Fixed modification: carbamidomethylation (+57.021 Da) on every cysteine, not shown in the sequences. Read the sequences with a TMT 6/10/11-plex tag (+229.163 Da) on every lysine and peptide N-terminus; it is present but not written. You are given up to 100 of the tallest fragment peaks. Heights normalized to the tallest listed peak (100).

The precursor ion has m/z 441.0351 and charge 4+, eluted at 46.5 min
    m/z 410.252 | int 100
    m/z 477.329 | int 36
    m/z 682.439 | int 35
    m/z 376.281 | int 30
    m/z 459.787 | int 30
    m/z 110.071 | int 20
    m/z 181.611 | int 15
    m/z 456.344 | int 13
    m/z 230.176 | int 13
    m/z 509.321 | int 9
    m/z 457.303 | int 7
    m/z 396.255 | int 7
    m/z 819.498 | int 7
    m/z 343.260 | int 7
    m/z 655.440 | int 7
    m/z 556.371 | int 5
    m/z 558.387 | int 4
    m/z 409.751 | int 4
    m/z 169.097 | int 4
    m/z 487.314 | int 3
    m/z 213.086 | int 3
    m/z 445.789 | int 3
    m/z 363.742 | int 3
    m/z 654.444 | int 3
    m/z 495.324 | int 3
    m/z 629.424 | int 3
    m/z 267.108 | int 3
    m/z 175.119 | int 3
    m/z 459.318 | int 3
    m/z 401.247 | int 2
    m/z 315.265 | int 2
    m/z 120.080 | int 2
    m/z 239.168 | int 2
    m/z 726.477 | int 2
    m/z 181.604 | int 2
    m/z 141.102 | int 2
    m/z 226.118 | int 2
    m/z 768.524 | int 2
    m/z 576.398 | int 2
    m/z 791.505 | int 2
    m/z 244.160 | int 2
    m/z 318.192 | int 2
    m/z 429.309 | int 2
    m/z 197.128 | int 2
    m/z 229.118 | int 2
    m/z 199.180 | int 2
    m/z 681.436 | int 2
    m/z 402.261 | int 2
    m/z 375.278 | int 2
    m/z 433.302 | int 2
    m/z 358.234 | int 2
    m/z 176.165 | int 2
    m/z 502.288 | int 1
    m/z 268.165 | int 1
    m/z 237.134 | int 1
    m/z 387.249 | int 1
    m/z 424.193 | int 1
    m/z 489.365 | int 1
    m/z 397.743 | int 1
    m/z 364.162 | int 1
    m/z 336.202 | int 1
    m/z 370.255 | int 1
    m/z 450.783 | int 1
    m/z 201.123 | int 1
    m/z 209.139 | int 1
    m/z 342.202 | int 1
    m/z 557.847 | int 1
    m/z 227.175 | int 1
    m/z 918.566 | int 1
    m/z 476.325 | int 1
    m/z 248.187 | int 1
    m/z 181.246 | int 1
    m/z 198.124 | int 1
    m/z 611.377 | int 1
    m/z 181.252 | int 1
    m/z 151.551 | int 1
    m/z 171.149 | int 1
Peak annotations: 110.071 = immonium H, 141.102 = internal-PA-CO, 169.097 = internal-PA, 201.123 = internal-VT, 209.139 = internal-HV-CO, 237.134 = internal-HV, 239.168 = y2^2, 315.265 = a1, 343.260 = b1, 363.742 = y5-H2O^2, 364.162 = internal-PEH, 376.281 = y1, 401.247 = b5-H2O^2, 410.252 = b5^2, 450.783 = b6-H2O^2, 456.344 = b2, 459.318 = y2-H2O, 459.787 = b6^2, 477.329 = y2, 509.321 = b7^2, 557.847 = b8^2, 558.387 = y3-H2O, 576.398 = y3, 629.424 = y4-H2O, 654.444 = a4, 682.439 = b4, 726.477 = y5-H2O, 791.505 = a5, 819.498 = b5, 918.566 = b6
Proposed sequence: ILPEHVVPAVTK
Estimated probability: 99%
Modified residues: only the fixed ones
Monoisotopic mass: 1760.0966 Da
Precursor error: +8.3 ppm
Explained intensity: 72%
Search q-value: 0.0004
Species: Escherichia coli
Precursor neutral mass: 1760.111 Da
Stretches of unproven order: P3-E4

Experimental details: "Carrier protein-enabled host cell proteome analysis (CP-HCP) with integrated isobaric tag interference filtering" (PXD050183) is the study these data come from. Organism of origin: Escherichia coli. The sample: strain: DH5-alpha; material: cell lysate digest; medium: LB broth. Enzyme used for proteolysis: trypsin. Run on Orbitrap Fusion, fragmented with HCD.